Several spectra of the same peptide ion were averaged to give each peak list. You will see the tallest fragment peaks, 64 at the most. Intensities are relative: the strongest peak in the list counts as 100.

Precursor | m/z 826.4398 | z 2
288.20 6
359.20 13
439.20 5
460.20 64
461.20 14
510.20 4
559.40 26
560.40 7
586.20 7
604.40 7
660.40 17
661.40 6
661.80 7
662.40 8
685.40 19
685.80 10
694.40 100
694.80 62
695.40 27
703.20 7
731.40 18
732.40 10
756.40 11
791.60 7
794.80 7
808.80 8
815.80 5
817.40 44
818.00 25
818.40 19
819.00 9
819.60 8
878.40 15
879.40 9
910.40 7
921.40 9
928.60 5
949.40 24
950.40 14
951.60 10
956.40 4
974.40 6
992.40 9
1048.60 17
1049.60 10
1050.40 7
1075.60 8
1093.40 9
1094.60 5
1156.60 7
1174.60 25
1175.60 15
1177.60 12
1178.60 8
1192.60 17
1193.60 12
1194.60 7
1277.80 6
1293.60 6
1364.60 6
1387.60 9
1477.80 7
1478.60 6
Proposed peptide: YTPLEVAM(ox)ATVTALR, probability 99%
Modifications: oxidation on M8
Chemical formula: C73H122N18O23S
Intensity explained: 69%
Backbone bonds with an ion: 12 of 14
Protein's organism: Danio rerio
Stretches of unproven order: Y1-T2, P3-L4
Marked peaks: 694.40 is y13²⁺, 460.20 is y4, 817.40 is prec-H2O²⁺, 559.40 is y5, 1174.60 is b11-H2O, 949.40 is y9, 685.40 is b6-H2O or y13-H2O²⁺, 731.40 is y7, 1192.60 is b11, 660.40 is y6, 1048.60 is y10, 878.40 is y8, 1175.60 is b11-H2O isotope, 461.20 is y4 isotope, 950.40 is y9 isotope, 359.20 is y3, 1177.60 is y11, 1193.60 is b11 isotope, 756.40 is b7-H2O, 732.40 is y7 isotope, 1049.60 is y10 isotope, 992.40 is b9, 1093.40 is b10, 921.40 is b8, 1387.60 is y13, 879.40 is y8 isotope, 1178.60 is y11 isotope, 560.40 is y5 isotope, 586.20 is b5-H2O, 703.20 is b6, 1477.80 is b14, 604.40 is b5, 661.40 is y6 isotope, 288.20 is y2, 974.40 is b9-H2O, 1364.60 is b13, 1293.60 is b12, 1094.60 is b10 isotope

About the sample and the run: The sample was taken from Danio rerio. The method of fragmentation was CID. Fragment m/z values are accurate only to about 0.5.